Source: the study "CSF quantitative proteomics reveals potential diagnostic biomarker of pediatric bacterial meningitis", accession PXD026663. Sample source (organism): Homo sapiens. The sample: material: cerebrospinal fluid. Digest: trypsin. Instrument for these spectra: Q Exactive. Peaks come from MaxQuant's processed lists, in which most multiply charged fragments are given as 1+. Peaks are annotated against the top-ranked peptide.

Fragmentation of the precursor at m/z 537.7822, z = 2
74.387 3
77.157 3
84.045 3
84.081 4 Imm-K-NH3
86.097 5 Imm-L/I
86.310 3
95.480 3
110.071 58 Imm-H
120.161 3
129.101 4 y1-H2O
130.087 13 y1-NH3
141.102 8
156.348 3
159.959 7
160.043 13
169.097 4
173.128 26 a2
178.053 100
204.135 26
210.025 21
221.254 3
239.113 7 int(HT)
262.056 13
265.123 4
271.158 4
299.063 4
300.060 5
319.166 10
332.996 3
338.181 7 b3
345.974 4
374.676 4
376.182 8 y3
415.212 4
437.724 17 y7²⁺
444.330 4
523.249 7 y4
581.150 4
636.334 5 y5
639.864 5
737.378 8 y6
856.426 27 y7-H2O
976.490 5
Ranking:
1. SLHTLFGD(+57.02)K: likely, 70%
Precursor neutral mass: 1073.550 Da